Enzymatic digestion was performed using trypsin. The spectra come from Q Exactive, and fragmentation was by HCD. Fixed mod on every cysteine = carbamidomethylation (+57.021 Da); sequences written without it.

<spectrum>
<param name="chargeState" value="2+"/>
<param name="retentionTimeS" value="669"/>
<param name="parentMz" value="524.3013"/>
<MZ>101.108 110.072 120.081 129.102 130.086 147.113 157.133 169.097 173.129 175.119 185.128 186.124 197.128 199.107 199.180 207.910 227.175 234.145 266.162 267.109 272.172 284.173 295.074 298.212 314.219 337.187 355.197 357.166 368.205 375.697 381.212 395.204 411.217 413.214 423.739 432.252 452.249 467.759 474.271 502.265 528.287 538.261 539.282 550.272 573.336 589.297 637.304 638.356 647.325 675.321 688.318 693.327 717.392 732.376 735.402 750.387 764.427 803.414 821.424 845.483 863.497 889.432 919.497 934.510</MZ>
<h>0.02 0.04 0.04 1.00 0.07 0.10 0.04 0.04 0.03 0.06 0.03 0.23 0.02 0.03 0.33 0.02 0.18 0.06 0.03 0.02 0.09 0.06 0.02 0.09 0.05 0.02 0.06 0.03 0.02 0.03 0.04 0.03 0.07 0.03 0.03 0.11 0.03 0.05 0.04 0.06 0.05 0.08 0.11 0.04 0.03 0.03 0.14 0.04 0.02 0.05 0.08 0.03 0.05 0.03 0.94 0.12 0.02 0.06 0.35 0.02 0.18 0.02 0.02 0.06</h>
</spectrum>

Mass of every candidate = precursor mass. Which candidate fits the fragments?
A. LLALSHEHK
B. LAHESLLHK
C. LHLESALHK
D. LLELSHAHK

Which one? A, LLALSHEHK. Matches (b and y ions) = 14 for A, 7 for B, 5 for C and 8 for D.

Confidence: firm
Peaks accounted for: 101.108 (immonium K), 110.072 (immonium H), 129.102 (y1-18), 130.086 (y1-17), 147.113 (y1), 199.180 (a2), 227.175 (b2), 266.162 (y2-18), 284.173 (y2), 298.212 (b3), 375.697 (y6(2+)), 395.204 (y3-18), 411.217 (y7(2+)), 413.214 (y3), 467.759 (y8(2+)), 550.272 (y4), 637.304 (y5), 732.376 (y6-18), 750.387 (y6), 764.427 (b7), 803.414 (y7-18), 821.424 (y7), 934.510 (y8)